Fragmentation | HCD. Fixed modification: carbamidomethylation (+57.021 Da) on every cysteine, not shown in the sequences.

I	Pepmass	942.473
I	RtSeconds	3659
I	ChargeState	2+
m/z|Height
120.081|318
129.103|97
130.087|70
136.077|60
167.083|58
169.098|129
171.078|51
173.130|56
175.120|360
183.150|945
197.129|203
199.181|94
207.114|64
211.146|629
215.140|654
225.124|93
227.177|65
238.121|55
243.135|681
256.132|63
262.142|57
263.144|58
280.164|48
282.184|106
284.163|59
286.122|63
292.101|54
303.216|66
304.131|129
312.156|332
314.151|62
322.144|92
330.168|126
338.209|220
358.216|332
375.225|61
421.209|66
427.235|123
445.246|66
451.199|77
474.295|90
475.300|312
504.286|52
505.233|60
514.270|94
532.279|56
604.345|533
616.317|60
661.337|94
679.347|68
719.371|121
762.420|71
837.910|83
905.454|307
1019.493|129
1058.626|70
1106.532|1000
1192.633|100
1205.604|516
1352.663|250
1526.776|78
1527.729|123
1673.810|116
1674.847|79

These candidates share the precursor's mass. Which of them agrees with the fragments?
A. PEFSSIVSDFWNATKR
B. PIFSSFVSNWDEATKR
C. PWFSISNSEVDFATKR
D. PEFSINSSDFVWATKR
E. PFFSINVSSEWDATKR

Answer: B, PIFSSFVSNWDEATKR. Matches among the b and y ions: 3 for A, 16 for B, 3 for C, 3 for D and 4 for E.

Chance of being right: 0.99
Ions assigned:
| m/z | ion |
|---|---|
| 1106.532 | y_9 |
| 183.150 | a_2 |
| 211.146 | b_2 |
| 604.345 | y_5 |
| 1205.604 | y_10 |
| 175.120 | y_1 |
| 358.216 | b_3 |
| 120.081 | immonium F |
| 475.300 | y_4 |
| 905.454 | y_7 |
| 1352.663 | y_11 |
| 1019.493 | y_8 |
| 304.131 | FSS-H2O internal |
| 427.235 | b_4-H2O |
| 719.371 | y_6 |
| 1673.810 | y_14 |
| 661.337 | b_6-H2O |
| 514.270 | b_5-H2O |
| 322.144 | FSS internal |
| 679.347 | b_6 |
| 421.209 | SSFV internal |
| 445.246 | b_4 |
| 303.216 | y_2 |
| 532.279 | b_5 |
| 504.286 | a_5 |